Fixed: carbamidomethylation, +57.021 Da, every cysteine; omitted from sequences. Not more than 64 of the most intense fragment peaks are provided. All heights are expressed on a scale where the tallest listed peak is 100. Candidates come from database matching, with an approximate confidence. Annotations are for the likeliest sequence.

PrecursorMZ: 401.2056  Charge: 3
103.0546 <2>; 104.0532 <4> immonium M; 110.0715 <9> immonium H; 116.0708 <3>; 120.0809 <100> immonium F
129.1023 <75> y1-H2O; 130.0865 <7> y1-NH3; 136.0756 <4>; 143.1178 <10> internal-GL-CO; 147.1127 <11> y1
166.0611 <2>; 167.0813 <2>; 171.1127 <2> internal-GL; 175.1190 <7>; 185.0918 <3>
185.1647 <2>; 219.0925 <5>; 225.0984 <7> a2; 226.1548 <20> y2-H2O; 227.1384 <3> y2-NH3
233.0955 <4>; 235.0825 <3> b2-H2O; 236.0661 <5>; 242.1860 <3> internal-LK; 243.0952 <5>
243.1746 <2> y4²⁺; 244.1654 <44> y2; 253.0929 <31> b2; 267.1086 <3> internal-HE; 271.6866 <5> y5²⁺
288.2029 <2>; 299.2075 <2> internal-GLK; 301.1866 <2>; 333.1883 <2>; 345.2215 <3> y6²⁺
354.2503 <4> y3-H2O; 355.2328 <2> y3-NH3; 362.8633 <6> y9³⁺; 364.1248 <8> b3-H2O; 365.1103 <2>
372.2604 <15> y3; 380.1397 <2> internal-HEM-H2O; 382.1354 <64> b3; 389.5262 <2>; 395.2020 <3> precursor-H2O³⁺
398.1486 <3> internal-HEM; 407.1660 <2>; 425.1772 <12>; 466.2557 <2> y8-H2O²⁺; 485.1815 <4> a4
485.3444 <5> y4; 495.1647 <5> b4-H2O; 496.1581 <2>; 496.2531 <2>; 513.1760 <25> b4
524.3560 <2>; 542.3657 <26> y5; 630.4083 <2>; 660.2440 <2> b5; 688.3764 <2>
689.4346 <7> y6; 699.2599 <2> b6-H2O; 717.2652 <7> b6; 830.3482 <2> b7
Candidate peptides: {"DHEMFGLKPK": "99%"}
Explained intensity: 87% | Backbone bonds with an ion: 9 of 9 | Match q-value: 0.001 | Protein: Flavin-containing monooxygenase 5 (Fmo5, P97872) | Organism: Mus musculus | Residues the ladder does not order: none

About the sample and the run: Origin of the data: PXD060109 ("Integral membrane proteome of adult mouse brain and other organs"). Organism: Mus musculus. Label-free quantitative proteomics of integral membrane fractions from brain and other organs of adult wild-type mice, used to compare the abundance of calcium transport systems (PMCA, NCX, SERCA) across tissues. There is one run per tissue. Experimental condition: genotype: wild type; material: bladder; extract: integral membrane fraction (carbonate-extracted); time: adult. The sample was digested using trypsin.